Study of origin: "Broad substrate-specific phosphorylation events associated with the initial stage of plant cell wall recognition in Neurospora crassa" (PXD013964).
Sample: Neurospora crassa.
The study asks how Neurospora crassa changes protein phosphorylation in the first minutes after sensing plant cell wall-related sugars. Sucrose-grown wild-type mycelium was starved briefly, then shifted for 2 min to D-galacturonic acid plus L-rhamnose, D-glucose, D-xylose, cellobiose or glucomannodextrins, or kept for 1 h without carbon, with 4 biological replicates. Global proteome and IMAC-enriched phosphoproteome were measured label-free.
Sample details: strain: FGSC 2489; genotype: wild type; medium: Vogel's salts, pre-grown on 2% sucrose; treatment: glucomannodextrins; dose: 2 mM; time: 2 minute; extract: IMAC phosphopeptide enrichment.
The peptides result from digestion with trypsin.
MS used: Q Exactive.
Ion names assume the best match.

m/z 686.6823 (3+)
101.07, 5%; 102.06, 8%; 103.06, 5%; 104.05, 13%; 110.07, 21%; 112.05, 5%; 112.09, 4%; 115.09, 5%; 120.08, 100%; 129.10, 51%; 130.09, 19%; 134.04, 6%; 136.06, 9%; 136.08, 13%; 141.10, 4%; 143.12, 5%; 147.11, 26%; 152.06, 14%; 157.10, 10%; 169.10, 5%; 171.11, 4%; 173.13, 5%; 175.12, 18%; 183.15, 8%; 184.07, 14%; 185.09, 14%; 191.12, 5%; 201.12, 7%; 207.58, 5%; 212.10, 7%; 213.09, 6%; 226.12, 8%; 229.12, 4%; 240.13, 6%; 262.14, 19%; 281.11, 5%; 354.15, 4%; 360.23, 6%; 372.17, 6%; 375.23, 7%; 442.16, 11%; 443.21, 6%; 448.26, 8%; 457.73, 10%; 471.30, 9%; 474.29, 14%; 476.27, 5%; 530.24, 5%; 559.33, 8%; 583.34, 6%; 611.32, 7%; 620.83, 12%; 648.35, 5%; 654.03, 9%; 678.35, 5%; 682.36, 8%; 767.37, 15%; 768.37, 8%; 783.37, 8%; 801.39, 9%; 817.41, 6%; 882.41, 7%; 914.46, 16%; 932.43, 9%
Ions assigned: 147.11 -> y1, 360.23 -> y3, 817.41 -> y7, 914.46 -> y8, 457.73 -> y8++, 372.17 -> b3, 443.21 -> b4, 530.24 -> b5, 801.39 -> b8, 932.43 -> b9, 678.35 -> b13++, 129.10 -> y1-H2O, 130.09 -> y1-NH3, 354.15 -> b3-H2O, 783.37 -> b8-H2O, 442.16 -> internal-PNDD, 104.05 -> imm. M, 110.07 -> imm. H, 120.08 -> imm. F
Best hit: SFHASLTGMVLPNDDINVK (near certain)
PTMs: none; Elemental formula: C90H144N24O29S; Theoretical neutral mass: 2057.0252 Da; Error: -0.1 ppm; Organism: Neurospora crassa; Observed mass: 2057.025 Da